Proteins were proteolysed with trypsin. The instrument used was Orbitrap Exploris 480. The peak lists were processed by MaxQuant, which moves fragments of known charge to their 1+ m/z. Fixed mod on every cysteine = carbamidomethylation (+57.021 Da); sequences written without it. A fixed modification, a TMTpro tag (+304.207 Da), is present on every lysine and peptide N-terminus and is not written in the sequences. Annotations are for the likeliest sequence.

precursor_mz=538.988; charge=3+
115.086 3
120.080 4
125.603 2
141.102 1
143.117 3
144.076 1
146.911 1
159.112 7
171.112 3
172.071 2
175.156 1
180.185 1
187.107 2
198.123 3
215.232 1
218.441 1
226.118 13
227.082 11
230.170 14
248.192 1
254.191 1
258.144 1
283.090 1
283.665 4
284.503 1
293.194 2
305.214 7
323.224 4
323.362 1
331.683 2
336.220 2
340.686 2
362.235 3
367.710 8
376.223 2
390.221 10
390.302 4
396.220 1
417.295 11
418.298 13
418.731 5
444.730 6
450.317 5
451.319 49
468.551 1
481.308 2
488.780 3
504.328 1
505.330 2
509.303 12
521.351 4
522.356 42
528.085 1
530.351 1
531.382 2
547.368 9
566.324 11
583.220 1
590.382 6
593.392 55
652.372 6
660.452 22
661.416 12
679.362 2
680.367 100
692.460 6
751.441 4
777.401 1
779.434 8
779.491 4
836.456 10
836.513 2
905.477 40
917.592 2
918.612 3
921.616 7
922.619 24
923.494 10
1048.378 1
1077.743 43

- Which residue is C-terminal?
  K, lysine.

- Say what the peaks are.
  immonium F: 120.080
internal VA-CO: 143.117
internal GN-CO: 144.076
internal SV-CO: 159.112
internal VA: 171.112
internal GN: 172.071
internal SV: 187.107
internal SVA: 258.144
intact tag: 305.214
b_1: 362.235
y_1: 451.319
a_2: 481.308
y_2-NH3: 505.330
b_2: 509.303
y_2: 522.356
b_3: 566.324
y_3: 593.392
a_4: 652.372
b_4: 680.367
y_4: 692.460
a_5: 751.441
b_5: 779.434
y_5: 779.491
b_6: 836.456
y_6: 836.513
b_7-H2O: 905.477
b_7: 923.494

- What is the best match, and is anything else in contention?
  GFGNVGSVAAK, probability 0.99